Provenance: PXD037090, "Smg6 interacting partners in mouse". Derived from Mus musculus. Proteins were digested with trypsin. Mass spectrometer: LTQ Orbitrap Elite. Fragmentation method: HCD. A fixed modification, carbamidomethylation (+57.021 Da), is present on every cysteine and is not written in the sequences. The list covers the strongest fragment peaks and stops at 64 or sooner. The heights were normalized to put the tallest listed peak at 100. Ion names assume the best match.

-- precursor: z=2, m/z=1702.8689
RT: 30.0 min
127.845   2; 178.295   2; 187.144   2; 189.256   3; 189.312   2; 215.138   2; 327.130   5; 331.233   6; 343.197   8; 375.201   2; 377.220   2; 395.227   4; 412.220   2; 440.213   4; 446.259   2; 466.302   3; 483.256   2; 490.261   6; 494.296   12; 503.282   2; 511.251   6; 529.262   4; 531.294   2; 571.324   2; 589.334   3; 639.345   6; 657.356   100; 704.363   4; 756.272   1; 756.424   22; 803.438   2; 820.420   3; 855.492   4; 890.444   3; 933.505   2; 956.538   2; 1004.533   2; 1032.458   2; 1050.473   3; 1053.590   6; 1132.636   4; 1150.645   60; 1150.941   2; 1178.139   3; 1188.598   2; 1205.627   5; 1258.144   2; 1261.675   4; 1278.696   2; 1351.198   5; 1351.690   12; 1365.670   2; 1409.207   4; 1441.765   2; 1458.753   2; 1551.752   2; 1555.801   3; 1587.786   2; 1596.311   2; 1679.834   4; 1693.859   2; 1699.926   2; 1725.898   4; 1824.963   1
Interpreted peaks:
a2: 187.144
b2: 215.138
internal PGGD: 327.130
y3: 331.233
b3: 343.197
internal QFV: 375.201
internal PPTV: 395.227
internal PGGDL: 440.213
y4: 446.259
b4: 490.261
internal PPTVV: 494.296
y5: 503.282
internal PGGDLA: 511.251
internal PTGFK: 531.294
b5-H2O: 571.324
b5: 589.334
y7-H2O: 639.345
y7: 657.356
b6: 704.363
y8: 756.424
y9: 855.492
b7: 890.444
y10: 956.538
b8-H2O: 1032.458
b8: 1050.473
y11: 1053.590
y12-H2O: 1132.636
y12: 1150.645
y23++: 1178.139
y24++: 1258.144
y13-NH3: 1261.675
y13: 1278.696
y25++: 1351.198
y25++ isotope: 1351.690
y14: 1441.765
y15: 1555.801
b14: 1679.834
parent-H2O++: 1693.859
y17: 1725.898
y18: 1824.963
Assignment: TIQFVDWCPTGFKVGINYQPPTVVPGGDLAK
How sure: firm
Formula: C158H238N38O44S; Monoisotopic mass: 3403.7275 Da; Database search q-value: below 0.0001; Measured neutral mass: 3403.723 Da; Residues the ladder does not order: T1-I2, P9-K13, G15-I16, P25-G26, L29-K31